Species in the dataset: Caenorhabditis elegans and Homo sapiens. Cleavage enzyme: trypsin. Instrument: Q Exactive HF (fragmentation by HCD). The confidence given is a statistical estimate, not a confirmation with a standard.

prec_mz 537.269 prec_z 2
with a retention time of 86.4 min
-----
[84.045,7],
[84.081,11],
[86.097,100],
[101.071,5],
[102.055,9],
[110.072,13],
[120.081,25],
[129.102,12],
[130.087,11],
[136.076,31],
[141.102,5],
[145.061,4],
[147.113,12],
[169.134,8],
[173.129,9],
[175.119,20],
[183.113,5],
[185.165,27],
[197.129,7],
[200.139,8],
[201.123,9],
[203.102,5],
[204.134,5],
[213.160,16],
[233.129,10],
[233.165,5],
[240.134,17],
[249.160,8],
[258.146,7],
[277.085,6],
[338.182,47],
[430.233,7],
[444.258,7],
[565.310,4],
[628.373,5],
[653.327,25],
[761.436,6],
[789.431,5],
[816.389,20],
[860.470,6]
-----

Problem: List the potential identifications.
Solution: GSLYSLDYR
Certainty: 0.99

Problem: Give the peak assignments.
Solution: 86.10 -> L/I immonium; 338.18 -> y2; 136.08 -> Y immonium; 653.33 -> y5; 816.39 -> y6; 175.12 -> y1; 240.13 -> b3-H2O; 201.12 -> internal SL; 173.13 -> internal SL-CO; 258.15 -> b3; 183.11 -> internal SL-H2O; 145.06 -> b2

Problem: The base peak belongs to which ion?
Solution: m/z 86.097 corresponds to L/I immonium, i.e. the immonium ion of leucine or isoleucine.